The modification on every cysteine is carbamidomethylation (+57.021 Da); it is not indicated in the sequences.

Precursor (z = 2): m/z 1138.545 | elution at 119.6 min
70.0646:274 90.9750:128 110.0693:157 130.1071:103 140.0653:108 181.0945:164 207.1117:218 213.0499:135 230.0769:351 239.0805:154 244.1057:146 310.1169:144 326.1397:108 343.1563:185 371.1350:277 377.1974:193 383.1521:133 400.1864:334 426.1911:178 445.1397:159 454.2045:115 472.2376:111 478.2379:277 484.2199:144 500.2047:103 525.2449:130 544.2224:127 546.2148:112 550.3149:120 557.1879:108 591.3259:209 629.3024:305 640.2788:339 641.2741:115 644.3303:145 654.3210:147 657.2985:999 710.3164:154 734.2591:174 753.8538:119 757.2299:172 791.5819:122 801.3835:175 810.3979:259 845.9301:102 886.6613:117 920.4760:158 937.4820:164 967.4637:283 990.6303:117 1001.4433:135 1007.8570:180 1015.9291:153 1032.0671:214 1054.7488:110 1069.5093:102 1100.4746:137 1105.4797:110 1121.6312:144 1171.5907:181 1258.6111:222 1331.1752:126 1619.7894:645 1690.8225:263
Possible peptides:
- DNIGWAPTYSSFQAFITAMR [99%]
Mods: none
Molecular formula: C104H150N26O30S
Monoisotopic mass: 2275.0732 Da
Backbone bonds with an ion: 11 of 19
Taxon: Haloferax mediterranei
Neutral mass: 2275.075 Da
Stretches of unproven order: D1-N2, P7-Y9, S11-F12, Q13-F15, A18-R20
Marked peaks:
70.0646 274 Imm-P
90.9750 128 none
110.0693 157 none
130.1071 103 none
140.0653 108 none
181.0945 164 none
207.1117 218 none
213.0499 135 b2-NH3
230.0769 351 b2
239.0805 154 none
244.1057 146 internal-GW
310.1169 144 none
326.1397 108 b3-NH3
343.1563 185 b3
371.1350 277 none
377.1974 193 y3
383.1521 133 b4-NH3
400.1864 334 b4
426.1911 178 none
445.1397 159 none
454.2045 115 none
472.2376 111 none
478.2379 277 y4
484.2199 144 none
500.2047 103 none
525.2449 130 none
544.2224 127 none
546.2148 112 none
550.3149 120 none
557.1879 108 none
591.3259 209 y5
629.3024 305 a6
640.2788 339 b6-NH3
641.2741 115 none
644.3303 145 none
654.3210 147 none
657.2985 999 b6
710.3164 154 none
734.2591 174 none
753.8538 119 none
757.2299 172 none
791.5819 122 none
801.3835 175 y14-H2O++
810.3979 259 y14++
845.9301 102 y15++
886.6613 117 none
920.4760 158 y8-NH3
937.4820 164 y8
967.4637 283 y17++
990.6303 117 none
1001.4433 135 b9-NH3
1007.8570 180 none
1015.9291 153 none
1032.0671 214 none
1054.7488 110 none
1069.5093 102 none
1100.4746 137 none
1105.4797 110 b10
1121.6312 144 none
1171.5907 181 y10
1258.6111 222 y11
1331.1752 126 none
1619.7894 645 y14
1690.8225 263 y15

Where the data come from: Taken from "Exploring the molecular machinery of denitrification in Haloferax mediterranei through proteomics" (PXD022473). The sample analysed here came from Haloferax mediterranei ATCC 33500. Conditions of this sample: strain: R-4 (ATCC 33500); material: membrane fraction (detergent micelles); genotype: wild type; treatment: anaerobic with 50 mM nitrate (denitrifying); time: 6 days anaerobic incubation; medium: 20% salt water with 0.5% yeast extract; extract: Triton X-100 solubilised membrane proteins; method: reversed-phase peptide LC, positive ESI QTOF, Auto MS/MS. Proteolysis was carried out with trypsin. The data were collected using CID fragmentation.